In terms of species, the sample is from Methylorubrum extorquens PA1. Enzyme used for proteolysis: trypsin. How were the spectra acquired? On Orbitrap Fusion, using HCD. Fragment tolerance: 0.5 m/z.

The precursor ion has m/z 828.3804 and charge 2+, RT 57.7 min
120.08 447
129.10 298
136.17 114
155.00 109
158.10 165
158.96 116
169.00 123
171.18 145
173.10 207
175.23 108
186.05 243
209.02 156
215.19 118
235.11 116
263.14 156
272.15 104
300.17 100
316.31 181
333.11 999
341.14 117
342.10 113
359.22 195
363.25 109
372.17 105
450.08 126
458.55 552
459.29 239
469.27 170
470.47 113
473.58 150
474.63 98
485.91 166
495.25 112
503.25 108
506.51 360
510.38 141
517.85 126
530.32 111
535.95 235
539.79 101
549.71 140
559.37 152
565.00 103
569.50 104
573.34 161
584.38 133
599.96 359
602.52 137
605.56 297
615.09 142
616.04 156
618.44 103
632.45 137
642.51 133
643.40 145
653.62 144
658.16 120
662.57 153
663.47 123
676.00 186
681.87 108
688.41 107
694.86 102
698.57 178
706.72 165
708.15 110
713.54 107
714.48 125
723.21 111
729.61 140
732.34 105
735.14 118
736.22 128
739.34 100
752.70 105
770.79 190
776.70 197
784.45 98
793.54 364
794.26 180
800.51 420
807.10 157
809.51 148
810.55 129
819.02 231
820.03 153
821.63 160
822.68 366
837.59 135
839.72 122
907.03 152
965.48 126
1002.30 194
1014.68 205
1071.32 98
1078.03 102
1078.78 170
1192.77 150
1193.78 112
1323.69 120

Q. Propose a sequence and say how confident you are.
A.
* NAFMNGDLSTVM[Oxidation]SPR: confident, 99%

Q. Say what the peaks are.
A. b3 333.11 | imm(F) 120.08 | y7 793.54 | y4 506.51 | y5 605.56 | b2 186.05 | y3 359.22 | b3-NH3 316.31 | y10 1078.78 | a2 or y1-NH3 158.10 | y12^2+ 662.57 | y11 1192.77 | b2-NH3 169.00 | y12 1323.69 | y11 iso1 1193.78 | y1 175.23 | y6-H2O 688.41 | b7-H2O 732.34 | y2 272.15 | b6-NH3 618.44